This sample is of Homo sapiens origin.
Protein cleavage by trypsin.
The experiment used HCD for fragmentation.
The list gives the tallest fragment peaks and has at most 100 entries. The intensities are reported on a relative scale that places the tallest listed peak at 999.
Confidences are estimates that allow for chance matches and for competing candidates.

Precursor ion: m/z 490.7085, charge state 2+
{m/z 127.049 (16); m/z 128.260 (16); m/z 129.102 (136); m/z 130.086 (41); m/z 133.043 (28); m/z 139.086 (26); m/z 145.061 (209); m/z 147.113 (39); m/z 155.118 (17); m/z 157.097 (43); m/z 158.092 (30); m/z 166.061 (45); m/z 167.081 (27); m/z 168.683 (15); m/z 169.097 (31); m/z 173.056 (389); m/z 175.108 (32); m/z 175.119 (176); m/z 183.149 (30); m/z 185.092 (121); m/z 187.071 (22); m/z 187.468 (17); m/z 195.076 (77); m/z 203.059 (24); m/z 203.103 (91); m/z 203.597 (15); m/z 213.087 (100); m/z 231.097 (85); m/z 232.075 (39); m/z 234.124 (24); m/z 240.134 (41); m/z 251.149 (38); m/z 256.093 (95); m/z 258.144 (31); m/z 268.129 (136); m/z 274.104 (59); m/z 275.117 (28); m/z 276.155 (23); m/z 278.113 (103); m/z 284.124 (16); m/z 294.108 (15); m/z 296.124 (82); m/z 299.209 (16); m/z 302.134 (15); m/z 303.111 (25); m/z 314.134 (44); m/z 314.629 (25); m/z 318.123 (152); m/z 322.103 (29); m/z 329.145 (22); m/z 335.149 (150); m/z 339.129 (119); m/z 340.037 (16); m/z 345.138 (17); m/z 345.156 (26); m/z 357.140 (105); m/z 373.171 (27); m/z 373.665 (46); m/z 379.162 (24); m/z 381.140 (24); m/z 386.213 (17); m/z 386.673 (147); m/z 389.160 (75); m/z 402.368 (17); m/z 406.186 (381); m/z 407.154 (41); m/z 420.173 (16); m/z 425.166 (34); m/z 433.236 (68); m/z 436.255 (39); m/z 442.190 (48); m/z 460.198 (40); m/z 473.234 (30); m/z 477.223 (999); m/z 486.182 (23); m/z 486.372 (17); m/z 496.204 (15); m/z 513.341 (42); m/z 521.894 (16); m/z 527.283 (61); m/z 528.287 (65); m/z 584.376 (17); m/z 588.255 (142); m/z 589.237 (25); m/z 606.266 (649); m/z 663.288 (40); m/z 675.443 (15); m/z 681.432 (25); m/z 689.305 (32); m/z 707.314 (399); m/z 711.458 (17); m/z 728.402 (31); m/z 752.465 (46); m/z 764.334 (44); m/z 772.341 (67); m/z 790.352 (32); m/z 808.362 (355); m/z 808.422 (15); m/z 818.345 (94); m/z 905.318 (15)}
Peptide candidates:
1. (carb)-ETTEAAC(cam)R, probability 99%
Modifications: carbamylation on the N-terminus and carbamidomethylation on C7
Chemical formula: C36H61N13O17S
Monoisotopic mass: 979.4029 Da
Precursor mass error: -0.5 ppm
Explained intensity: 66%
Source protein: Glutathione S-transferase kappa 1 (GSTK1, Q9Y2Q3)
Taxon: Homo sapiens
Observed mass: 979.402 Da
Residues whose order the peaks leave open: none
Annotated peaks: 133.043 -> immonium C(cam); 145.061 -> a1; 158.092 -> y1-NH3; 173.056 -> b1; 175.108 -> int(TT-CO); 175.119 -> y1; 185.092 -> int(TT-H2O); 203.103 -> int(TT); 213.087 -> int(TE-H2O); 231.097 -> int(TE); 232.075 -> int(AC(cam)); 256.093 -> b2-H2O; 274.104 -> b2; 284.124 -> int(TEA-H2O); 302.134 -> int(TEA); 303.111 -> int(AAC(cam)); 318.123 -> y2-NH3; 335.149 -> y2; 345.156 -> y6-H2O^2+; 357.140 -> b3-H2O; 373.171 -> int(TEAA); 389.160 -> y3-NH3; 406.186 -> y3; 460.198 -> y4-NH3; 477.223 -> y4; 486.182 -> b4-H2O; 588.255 -> y5-H2O; 589.237 -> y5-NH3; 606.266 -> y5; 689.305 -> y6-H2O; 707.314 -> y6; 790.352 -> y7-H2O; 808.362 -> y7